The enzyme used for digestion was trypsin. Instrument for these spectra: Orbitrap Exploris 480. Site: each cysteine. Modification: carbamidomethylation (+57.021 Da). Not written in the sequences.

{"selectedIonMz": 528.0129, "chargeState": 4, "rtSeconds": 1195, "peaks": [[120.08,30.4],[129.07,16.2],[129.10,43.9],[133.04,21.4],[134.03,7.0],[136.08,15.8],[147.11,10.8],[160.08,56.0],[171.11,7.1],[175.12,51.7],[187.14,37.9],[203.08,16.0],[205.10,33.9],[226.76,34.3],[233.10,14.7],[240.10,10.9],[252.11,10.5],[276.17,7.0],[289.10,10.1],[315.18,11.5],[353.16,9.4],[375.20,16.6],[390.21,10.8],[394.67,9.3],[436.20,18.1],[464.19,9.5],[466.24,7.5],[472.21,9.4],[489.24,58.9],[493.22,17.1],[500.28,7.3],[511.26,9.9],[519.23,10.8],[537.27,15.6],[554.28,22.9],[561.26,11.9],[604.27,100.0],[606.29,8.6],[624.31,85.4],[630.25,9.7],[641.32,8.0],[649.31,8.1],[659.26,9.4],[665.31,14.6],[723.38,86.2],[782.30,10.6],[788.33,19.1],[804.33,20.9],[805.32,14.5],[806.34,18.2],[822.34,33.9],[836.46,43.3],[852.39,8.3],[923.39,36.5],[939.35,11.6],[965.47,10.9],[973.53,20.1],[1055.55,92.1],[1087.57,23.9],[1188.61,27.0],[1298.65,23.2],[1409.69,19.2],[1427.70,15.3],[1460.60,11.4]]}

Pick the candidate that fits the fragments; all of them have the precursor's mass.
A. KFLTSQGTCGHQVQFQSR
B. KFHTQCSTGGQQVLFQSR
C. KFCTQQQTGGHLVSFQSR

KFCTQQQTGGHLVSFQSR, choice C. Number of matched b and y ions: 4 for A, 4 for B and 12 for C.

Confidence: 0.99
Ion assignments: 175.12 y1, 390.21 y3, 537.27 y4, 624.31 y5, 723.38 y6, 836.46 y7, 973.53 y8, 1087.57 y10, 1188.61 y11, 276.17 b2, 436.20 b3, 665.31 b5, 606.29 y5-H2O, 1298.65 y12-H2O, 1427.70 y13-NH3, 519.23 b4-H2O, 252.11 int GGH, 353.16 int TGGH, 120.08 imm(F), 133.04 imm(C(cam))